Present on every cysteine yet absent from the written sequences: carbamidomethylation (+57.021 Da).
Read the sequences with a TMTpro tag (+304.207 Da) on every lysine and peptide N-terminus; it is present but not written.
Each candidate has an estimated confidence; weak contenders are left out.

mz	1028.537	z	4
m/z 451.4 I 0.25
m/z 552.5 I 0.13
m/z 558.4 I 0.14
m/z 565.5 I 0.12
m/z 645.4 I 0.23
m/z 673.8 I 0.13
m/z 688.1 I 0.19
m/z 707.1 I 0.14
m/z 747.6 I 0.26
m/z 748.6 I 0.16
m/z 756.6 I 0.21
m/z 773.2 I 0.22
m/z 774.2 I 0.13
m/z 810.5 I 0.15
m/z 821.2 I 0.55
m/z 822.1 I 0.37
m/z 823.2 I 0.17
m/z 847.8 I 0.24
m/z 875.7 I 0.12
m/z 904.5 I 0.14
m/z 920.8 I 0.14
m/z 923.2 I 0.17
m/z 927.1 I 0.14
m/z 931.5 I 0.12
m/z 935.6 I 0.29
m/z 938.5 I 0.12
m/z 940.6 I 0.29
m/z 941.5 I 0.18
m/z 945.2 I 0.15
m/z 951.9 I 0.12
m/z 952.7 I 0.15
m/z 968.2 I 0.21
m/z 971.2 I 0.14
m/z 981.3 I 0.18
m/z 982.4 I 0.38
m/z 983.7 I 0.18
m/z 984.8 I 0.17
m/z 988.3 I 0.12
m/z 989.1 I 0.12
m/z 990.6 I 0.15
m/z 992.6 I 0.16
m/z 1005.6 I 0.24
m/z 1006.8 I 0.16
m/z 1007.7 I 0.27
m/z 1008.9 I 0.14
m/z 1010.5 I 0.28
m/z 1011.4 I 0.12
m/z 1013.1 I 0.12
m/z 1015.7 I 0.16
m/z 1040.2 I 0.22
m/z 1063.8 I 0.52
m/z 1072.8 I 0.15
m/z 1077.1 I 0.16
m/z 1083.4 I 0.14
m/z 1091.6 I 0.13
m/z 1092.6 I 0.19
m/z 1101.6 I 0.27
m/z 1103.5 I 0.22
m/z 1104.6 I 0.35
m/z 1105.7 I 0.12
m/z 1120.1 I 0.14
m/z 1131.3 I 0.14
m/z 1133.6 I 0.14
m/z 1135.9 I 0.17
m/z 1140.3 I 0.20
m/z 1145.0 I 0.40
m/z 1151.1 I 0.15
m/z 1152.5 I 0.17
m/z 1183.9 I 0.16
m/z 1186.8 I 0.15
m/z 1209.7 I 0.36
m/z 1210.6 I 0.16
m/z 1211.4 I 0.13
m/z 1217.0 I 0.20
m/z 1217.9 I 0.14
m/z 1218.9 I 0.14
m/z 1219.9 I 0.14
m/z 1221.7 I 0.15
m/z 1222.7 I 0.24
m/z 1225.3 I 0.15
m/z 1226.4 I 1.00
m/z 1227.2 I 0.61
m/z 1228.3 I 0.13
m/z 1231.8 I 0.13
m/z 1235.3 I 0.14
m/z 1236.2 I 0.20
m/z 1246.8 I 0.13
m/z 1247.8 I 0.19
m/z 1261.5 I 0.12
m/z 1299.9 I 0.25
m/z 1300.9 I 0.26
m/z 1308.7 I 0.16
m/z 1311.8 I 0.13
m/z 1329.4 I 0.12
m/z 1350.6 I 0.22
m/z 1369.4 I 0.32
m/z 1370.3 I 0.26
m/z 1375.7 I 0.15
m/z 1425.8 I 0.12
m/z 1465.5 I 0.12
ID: LLENEETQINGFCIIENFKGFTMQQAASLR with an M+1 precursor 40%; else LLENEETQIN[Deamidated]GFCIIENFKGFTMQQAASLR 35%; else LLENEETQINGFCIIEN[Deamidated]FKGFTMQQAASLR 5%
Taxon: Homo sapiens | Measured neutral mass: 4110.119 Da (M+1 peak)
Peak assignments for the leading candidate: 645.4 is y6, 904.5 is y8, 1005.6 is y9, 1040.2 is b15^2, 1104.6 is b16^2, 1133.6 is b7, 1209.7 is y11, 1210.6 is y11 iso1, 1226.4 is b18-H2O^2, 1235.3 is b18^2, 1311.8 is y20^2

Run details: This one is from Homo sapiens. Sample conditions: material: retina (macular punch inferior to fovea); mixed in multiplex: post-mortem interval 12 h and 18 h, 7 donors; fraction: high pH fraction 35% acetonitrile. The protease used was trypsin. Recorded with CID fragmentation (instrument: Orbitrap Eclipse). Expect fragment mass errors of up to 0.5 m/z.